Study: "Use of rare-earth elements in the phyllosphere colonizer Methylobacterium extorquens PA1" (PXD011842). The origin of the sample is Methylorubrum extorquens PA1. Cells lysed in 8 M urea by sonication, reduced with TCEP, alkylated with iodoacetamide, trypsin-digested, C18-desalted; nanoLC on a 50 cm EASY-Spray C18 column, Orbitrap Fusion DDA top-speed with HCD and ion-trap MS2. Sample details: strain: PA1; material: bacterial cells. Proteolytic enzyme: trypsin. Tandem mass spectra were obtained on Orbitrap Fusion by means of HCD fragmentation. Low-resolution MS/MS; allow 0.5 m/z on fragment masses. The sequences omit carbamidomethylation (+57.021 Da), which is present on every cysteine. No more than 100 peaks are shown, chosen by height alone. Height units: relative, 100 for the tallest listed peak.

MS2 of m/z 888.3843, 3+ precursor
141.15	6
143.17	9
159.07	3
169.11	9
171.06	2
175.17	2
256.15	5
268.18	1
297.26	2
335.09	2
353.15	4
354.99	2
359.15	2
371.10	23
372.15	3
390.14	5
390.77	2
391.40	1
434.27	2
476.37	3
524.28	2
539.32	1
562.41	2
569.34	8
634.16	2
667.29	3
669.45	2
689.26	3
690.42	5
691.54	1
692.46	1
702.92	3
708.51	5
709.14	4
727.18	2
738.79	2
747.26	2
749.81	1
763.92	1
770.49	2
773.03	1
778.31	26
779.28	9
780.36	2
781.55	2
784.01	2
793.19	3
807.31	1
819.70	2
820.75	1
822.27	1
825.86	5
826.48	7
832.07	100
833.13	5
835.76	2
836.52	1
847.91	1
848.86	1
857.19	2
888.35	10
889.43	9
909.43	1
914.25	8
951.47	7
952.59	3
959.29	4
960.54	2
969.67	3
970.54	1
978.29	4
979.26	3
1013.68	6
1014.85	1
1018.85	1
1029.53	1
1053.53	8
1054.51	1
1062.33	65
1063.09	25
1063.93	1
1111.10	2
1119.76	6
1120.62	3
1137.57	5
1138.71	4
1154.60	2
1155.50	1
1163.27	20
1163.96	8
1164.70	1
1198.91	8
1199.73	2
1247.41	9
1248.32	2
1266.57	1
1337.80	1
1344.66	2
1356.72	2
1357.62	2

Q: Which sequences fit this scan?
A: AVPASDPAQNQSCAEWGDGCKVCR - 0.99

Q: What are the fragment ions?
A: 335.09 y2+, 434.27 y3+, 1137.57 y9+, 569.34 y9++, 1013.68 y17++, 1062.33 y18++, 1119.76 y19++, 1163.27 y20++, 1247.41 y22++, 832.07 y22+++, 171.06 b2+, 690.42 b14-H2O++, 143.17 a2+, 159.07 immonium W, 1138.71 y9+ 13C

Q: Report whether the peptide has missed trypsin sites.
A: 1, namely after K21.